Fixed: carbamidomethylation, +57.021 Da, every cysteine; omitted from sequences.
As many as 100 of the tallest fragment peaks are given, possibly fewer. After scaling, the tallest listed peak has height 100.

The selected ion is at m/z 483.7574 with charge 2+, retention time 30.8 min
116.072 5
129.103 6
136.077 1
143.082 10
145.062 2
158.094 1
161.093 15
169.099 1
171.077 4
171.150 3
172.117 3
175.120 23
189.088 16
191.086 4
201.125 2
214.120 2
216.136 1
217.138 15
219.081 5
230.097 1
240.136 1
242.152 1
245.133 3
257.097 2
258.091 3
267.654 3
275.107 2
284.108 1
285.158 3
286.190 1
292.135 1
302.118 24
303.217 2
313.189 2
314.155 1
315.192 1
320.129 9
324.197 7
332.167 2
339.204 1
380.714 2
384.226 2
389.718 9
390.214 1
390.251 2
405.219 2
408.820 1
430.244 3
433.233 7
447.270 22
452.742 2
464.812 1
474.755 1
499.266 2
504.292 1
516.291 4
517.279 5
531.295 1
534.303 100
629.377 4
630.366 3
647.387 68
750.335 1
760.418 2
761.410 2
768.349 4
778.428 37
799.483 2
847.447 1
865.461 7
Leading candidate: TSMLSGSKR
ID confidence: very high, 99%
PTMs: none; Molecular formula: C38H71N13O14S; Monoisotopic mass: 965.4964 Da; Precursor error: +4.0 ppm; Share of listed intensity explained: 86%; Bonds covered: 8 of 8; Protein match: Pseudouridylate synthase TRUB1 (TRUB1, Q8WWH5); Residues: 140-148; Organism: Homo sapiens; Measured neutral mass: 965.500 Da
What each peak is: {"y(5)": 534.303, "y(6)": 647.387, "y(7)": 778.428, "b(3)-H2O": 302.118, "y(1)": 175.120, "y(4)": 447.270, "b(2)": 189.088, "a(2)": 161.093, "int ML-CO": 217.138, "y(7)++": 389.718, "b(3)": 320.129, "y(8)++": 433.233, "y(8)": 865.461, "y(6)++": 324.197, "int SM": 219.081, "y(5)-NH3": 517.279, "y(5)-H2O": 516.291, "b(2)-H2O": 171.077, "int SM-CO": 191.086, "y(6)-H2O": 629.377, "int ML": 245.133, "y(6)-NH3": 630.366, "y(5)++": 267.654, "y(4)-NH3": 430.244, "int SML": 332.167, "y(2)": 303.217, "y(3)": 390.251, "int LS": 201.125, "int SG": 145.062, "y(7)-H2O": 760.418, "y(7)-H2O++": 380.714, "y(2)-NH3": 286.190, "precursor-H2O++": 474.755, "y(1)-NH3": 158.094, "int SK": 216.136, "a(3)": 292.135, "int SML-H2O": 314.155, "y(6)-H2O++": 315.192, "y(8)-H2O": 847.447}

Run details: Species of origin: Homo sapiens. Tandem mass spectra were obtained by HCD.